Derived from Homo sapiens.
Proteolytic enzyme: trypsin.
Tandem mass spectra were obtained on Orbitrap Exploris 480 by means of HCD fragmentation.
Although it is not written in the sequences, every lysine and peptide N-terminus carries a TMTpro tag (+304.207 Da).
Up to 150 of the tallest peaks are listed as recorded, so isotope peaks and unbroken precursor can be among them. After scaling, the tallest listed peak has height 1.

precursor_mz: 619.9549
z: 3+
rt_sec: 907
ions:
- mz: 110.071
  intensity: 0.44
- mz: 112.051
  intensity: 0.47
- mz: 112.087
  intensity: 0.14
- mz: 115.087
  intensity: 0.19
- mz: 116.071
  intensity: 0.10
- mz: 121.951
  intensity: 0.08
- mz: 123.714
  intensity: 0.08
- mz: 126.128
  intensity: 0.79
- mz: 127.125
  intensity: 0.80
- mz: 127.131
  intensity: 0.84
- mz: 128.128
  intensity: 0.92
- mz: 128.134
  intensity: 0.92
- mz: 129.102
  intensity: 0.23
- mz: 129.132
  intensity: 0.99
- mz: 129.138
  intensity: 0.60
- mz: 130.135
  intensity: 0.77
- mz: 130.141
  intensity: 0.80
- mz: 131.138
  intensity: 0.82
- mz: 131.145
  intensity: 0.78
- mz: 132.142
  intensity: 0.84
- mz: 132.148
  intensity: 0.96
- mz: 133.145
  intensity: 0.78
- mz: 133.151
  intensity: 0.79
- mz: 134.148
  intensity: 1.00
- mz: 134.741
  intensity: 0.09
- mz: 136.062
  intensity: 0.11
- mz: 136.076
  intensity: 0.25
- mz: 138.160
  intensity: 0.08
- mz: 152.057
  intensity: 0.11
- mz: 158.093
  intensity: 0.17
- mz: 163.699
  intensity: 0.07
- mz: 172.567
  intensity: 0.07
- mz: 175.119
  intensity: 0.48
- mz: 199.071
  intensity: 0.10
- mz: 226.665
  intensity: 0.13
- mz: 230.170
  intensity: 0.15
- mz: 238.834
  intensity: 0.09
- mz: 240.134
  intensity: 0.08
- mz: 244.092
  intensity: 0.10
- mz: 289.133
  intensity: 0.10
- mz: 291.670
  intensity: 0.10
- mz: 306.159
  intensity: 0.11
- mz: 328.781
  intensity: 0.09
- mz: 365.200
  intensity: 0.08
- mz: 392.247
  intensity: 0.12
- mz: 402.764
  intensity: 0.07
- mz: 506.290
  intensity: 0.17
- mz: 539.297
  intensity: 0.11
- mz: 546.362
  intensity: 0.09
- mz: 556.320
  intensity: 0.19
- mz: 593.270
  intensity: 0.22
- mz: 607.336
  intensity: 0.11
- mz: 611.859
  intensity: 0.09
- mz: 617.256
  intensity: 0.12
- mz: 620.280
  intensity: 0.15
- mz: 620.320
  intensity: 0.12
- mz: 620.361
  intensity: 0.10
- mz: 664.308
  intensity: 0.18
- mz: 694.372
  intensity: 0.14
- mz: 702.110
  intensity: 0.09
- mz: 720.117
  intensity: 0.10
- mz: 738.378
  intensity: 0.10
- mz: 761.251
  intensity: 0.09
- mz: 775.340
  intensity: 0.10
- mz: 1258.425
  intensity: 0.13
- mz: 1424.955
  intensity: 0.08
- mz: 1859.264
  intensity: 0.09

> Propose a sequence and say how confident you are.
SNTSEQDQAGTEMR
How sure: high, 99%
Other contenders: none close

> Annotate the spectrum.
175.12 [y1+]; 306.16 [y2+]; 593.27 [y5+]; 664.31 [y6+]; 392.25 [b1+]; 506.29 [b2+]; 607.34 [b3+]; 694.37 [b4+]; 158.09 [y1-NH3+]; 289.13 [y2-NH3+]; 775.34 [y7-NH3+]; 617.26 [y11-H2O++]; 112.09 [imm R-NH3]; 126.13 [reporter ion]; 127.13 [reporter ion]; 127.13 [reporter ion]; 128.13 [reporter ion]; 128.13 [reporter ion]; 129.13 [reporter ion]; 129.14 [reporter ion]; 130.14 [reporter ion]; 130.14 [reporter ion]; 131.14 [reporter ion]; 131.15 [reporter ion]; 132.14 [reporter ion]; 132.15 [reporter ion]; 133.15 [reporter ion]; 133.15 [reporter ion]; 134.15 [reporter ion]

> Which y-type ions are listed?
y1, y2, y5 and y6.

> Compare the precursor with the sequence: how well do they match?
Calculation gives m/z 619.9571, hence an error of -3.6 ppm.